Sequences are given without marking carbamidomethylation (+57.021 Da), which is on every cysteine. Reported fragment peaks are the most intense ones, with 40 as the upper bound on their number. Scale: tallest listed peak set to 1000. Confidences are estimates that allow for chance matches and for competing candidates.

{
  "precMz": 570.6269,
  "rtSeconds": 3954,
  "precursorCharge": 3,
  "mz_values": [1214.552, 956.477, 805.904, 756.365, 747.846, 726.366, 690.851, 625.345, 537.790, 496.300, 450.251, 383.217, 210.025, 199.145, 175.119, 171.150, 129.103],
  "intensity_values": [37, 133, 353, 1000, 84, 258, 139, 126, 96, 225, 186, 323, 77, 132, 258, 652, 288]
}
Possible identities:
- VVNVRDASDEEIAHR, probability 90%
Mods: none
Molecular formula: C70H116N24O26
Calculated monoisotopic mass: 1708.8493 Da
Matched intensity: 79%
Bond coverage: 7 of 14
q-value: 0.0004
Protein match: Peptidyl-prolyl cis-trans isomerase (slyD, Q88PS2)
Position in protein: 137-151
Protein's organism: Pseudomonas putida
Annotation: 171.150 (a2) | 175.119 (y1) | 199.145 (b2) | 383.217 (y3) | 496.300 (y4) | 625.345 (y5) | 690.851 (b13-H2O(2+)) | 747.846 (y13-NH3(2+)) | 756.365 (y13(2+)) | 805.904 (y14(2+)) | 956.477 (b9) | 1214.552 (b11)

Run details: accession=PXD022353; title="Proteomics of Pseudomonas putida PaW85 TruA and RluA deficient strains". This sample is of Pseudomonas putida KT2440 origin. Experimental condition: strain: PaW85 (KT2440 isogenic); material: whole cells; genotype: rluA deletion; medium: M9 glucose + casamino acids; time: mid-log phase. Protease used: trypsin. Acquisition was done on LTQ Orbitrap XL.